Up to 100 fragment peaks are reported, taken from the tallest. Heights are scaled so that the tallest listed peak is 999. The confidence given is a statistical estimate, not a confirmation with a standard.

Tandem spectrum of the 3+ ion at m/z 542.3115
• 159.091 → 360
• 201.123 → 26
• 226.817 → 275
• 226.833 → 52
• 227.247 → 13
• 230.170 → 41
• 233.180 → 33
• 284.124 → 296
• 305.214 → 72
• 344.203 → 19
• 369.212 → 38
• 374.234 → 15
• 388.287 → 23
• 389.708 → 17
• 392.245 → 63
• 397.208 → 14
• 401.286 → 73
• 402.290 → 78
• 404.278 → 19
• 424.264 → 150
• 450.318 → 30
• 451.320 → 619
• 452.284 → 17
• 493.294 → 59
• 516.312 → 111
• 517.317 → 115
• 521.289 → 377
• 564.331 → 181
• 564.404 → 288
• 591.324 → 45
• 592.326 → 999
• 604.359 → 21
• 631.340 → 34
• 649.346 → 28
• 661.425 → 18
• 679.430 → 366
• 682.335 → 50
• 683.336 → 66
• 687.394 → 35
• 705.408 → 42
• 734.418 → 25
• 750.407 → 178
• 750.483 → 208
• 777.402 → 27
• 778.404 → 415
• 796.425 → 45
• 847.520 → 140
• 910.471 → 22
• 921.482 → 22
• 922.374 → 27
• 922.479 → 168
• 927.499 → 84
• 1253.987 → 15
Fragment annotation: imm W 159.091, int(PAD) 284.124, whole tag 305.214, b1 392.245, int(PADL) 397.208, y5^2+ 424.264, y1 451.320, a2 493.294, b2 521.289, a3 564.331, y2 564.404, b3 592.326, y3-H2O 661.425, y3 679.430, a4 750.407, b4 778.404, y5 847.520
Rank 1: [TMTpro]-SEAWPADLK[TMTpro]
Certainty: 99%
PTMs: a TMTpro tag on the N-terminus and a TMTpro tag on K9
Calculated mass: 1623.9118 Da
Precursor mass error: +0.6 ppm
Matched intensity: 70%
Backbone bonds with an ion: 7 of 8
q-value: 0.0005
From protein: Hydroxymethylbilane synthase (hemC, Q6MHU0)

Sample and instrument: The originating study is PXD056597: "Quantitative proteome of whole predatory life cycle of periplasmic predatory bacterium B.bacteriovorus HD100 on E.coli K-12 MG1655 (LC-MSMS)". Sample from Bdellovibrio bacteriovorus HD100. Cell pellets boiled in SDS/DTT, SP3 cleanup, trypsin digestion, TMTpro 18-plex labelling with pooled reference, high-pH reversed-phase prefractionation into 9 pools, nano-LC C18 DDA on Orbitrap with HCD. Sample conditions: strain: HD100 and K-12 MG1655; material: cell pellet; genotype: wild type; medium: Ca/HEPES buffer. The peptides result from digestion with trypsin. Spectra from Orbitrap Fusion Lumos.